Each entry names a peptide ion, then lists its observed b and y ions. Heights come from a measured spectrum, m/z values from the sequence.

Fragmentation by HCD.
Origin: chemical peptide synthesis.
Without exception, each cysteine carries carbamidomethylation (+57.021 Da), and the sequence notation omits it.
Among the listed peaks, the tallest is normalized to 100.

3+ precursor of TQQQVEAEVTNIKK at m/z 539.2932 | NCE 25
147.113 8 y1
230.114 76 b2
275.208 5 y2
302.195 3 y5++
351.729 9 y6++
358.172 9 b3
388.292 2 y3
416.250 5 y7++
451.769 16 y8++
486.231 13 b4
502.335 6 y4
516.290 13 y9++
565.824 14 y10++
585.299 13 b5
603.382 22 y5
629.854 21 y11++
693.883 100 y12++
702.451 15 y6
714.342 7 b6
757.912 6 y13++
785.379 4 b7
831.493 9 y7
902.531 11 y8
914.421 5 b8
1031.573 6 y9
1130.642 3 y10

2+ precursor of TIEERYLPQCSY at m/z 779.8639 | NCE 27
182.081 6 y1
215.139 5 b2
269.113 10 y2
429.144 17 y3
501.766 2 b8++
557.202 2 y4
565.796 2 b9++
629.325 5 b5
645.811 5 b10++
654.255 54 y5
767.339 3 y6
792.389 10 b6
905.473 100 b7
1002.525 2 b8
1086.504 2 y8
1130.584 21 b9
1215.546 3 y9
1290.615 6 b10
1344.589 10 y10
1377.647 1 b11

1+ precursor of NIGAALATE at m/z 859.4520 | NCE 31
148.060 5 y1
228.134 83 b2
249.108 34 y2
285.156 51 b3
320.145 9 y3
356.193 72 b4
427.230 100 b5
433.229 5 y4
504.266 5 y5
540.314 50 b6
611.351 29 b7
712.399 5 b8

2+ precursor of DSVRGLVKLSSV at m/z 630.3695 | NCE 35
118.086 7 y1
203.066 4 b2
205.118 32 y2
292.150 12 y3
302.135 2 b3
314.674 2 b6++
364.208 1 b7++
405.234 3 y4
428.256 3 b8++
458.236 8 b4
484.798 52 b9++
515.257 3 b5
528.314 32 b10++
533.329 11 y5
571.830 10 b11++
572.856 11 y11++
628.341 29 b6
632.398 3 y6
727.410 100 b7
802.503 2 y8
855.505 66 b8
968.589 14 b9
1055.621 3 b10